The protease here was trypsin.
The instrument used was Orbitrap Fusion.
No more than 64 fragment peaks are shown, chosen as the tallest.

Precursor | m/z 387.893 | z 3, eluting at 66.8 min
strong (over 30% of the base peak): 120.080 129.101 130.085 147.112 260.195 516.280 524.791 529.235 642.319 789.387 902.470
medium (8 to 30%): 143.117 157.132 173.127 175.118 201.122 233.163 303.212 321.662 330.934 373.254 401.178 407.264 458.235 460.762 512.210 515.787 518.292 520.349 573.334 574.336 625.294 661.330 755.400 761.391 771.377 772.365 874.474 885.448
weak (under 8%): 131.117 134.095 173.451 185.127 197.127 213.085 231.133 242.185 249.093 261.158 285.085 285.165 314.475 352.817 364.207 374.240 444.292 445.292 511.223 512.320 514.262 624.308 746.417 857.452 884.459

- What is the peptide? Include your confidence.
  1. IQREDIFIK	confident

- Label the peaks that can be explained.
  {"120.080": "imm(F)", "129.101": "y1-H2O", "130.085": "y1-NH3", "147.112": "y1", "233.163": "int(IF-CO)", "242.185": "y2-H2O", "260.195": "y2", "261.158": "int(IF)", "285.165": "int(QR)", "321.662": "b5²⁺", "374.240": "int(IFI)", "401.178": "int(RED)", "407.264": "y3", "460.762": "y7²⁺", "514.262": "int(REDI)", "515.787": "y8-H2O²⁺", "516.280": "y8-NH3²⁺", "520.349": "y4", "524.791": "y8²⁺", "529.235": "int(QRED)", "624.308": "b5-H2O", "625.294": "b5-NH3", "642.319": "b5", "755.400": "b6", "874.474": "a7", "884.459": "b7-H2O", "885.448": "b7-NH3", "902.470": "b7"}